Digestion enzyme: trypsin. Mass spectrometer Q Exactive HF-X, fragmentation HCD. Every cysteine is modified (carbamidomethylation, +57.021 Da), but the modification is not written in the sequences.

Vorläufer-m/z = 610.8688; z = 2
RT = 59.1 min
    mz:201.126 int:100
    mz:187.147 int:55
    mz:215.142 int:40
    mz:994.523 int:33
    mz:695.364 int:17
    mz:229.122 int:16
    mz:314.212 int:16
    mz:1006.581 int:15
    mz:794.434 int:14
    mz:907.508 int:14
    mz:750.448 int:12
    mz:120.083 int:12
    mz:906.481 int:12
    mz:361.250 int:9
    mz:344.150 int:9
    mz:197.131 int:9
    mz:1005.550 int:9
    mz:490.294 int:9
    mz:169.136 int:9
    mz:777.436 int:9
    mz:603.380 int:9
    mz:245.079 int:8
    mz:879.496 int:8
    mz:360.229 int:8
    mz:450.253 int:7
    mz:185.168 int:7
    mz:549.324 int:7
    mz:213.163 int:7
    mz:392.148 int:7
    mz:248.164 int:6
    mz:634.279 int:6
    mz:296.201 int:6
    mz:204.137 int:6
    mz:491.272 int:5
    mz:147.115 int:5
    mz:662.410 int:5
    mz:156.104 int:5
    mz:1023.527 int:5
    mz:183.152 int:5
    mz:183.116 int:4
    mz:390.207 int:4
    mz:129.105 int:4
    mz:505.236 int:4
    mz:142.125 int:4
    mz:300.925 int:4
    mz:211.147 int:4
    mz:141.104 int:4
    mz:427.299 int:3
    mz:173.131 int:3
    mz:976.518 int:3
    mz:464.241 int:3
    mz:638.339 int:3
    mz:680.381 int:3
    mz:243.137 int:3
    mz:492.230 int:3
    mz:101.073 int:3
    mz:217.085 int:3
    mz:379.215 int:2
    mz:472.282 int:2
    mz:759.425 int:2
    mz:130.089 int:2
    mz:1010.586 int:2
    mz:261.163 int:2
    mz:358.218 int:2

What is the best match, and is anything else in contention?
{"TIVLVGFMGVGK": "almost certain, 99%"}

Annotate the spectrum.
147.115 is y1 +K; 204.137 is y2 +G; 360.229 is y4 +GV; 491.272 is y5 +M; 638.339 is y6 +F; 695.364 is y7 +G; 794.434 is y8 +V; 1006.581 is y10 +VL; 215.142 is b2 +TI; 314.212 is b3 +V; 427.299 is b4 +L; 129.105 is y1-H2O; 130.089 is y1-NH3; 197.131 is b2-H2O; 296.201 is b3-H2O; 187.147 is a2; 120.083 is F immonium
Probable co-eluting peptide: DIDEFLELTK (2+, m/z 611.82): 229.122 is b2; 248.164 is y2; 344.150 is b3; 361.250 is y3; 490.294 is y4; 603.380 is y5; 750.448 is y6; 879.496 is y7; 994.523 is y8